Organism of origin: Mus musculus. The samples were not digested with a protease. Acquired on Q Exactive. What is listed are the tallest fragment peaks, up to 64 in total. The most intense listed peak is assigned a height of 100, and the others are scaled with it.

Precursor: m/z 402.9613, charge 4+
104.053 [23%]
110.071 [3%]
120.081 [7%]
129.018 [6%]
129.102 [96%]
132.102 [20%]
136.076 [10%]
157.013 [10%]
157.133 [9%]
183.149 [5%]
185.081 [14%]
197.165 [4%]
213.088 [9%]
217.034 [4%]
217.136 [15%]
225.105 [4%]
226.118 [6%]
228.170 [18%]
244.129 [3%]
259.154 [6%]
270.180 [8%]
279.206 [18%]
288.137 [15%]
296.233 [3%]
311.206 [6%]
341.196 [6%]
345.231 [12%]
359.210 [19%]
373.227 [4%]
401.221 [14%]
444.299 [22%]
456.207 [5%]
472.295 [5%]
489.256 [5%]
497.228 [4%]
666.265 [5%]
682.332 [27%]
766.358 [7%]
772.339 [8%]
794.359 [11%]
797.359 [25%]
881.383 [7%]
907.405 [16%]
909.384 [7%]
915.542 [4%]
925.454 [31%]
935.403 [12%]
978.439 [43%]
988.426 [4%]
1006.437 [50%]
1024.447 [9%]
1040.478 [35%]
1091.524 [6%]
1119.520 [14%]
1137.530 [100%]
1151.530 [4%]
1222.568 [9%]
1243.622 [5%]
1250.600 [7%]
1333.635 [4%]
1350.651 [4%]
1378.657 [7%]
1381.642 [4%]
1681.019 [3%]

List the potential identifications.
#1 VKMLPDKDC[+57.0215]RYAL, almost certain

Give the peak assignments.
104.053  imm(M)
132.102  y1
136.076  imm(Y)
228.170  b2
341.196  b3-H2O
359.210  b3
373.227  internal KML
444.299  a4
456.207  internal PDKD
472.295  b4
682.332  y5
772.339  internal PDKDC[+57.0215]R
797.359  y6
925.454  y7
1040.478  y8
1119.520  y9-H2O
1137.530  y9
1243.622  b10